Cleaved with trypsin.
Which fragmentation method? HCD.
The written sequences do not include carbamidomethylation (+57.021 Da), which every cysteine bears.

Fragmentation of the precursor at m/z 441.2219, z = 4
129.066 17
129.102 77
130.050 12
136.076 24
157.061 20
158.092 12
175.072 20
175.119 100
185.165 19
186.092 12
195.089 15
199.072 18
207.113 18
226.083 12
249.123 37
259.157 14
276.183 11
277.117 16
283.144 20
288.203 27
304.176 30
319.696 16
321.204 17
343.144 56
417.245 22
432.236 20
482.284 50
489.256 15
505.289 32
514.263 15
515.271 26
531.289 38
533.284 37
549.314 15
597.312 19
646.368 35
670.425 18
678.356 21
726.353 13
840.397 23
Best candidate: RFQTLFENEN(deam)GHIR (prob. 99%)
Formula: C77H116N24O24
Precursor error: -0.5 ppm
Intensity explained: 43%
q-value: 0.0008
Observed mass: 1760.858 Da
Residues the ladder does not order: R1-F2, F6-E7, G11-H12
Peak assignments: {"y1-NH3": 158.092, "y1": 175.119, "a2": 276.183, "y2": 288.203, "b2": 304.176, "b3": 432.236, "y4": 482.284, "a4": 505.289, "b4-H2O": 515.271, "b4": 533.284, "y5": 597.312, "b5": 646.368, "y6": 726.353, "y7": 840.397}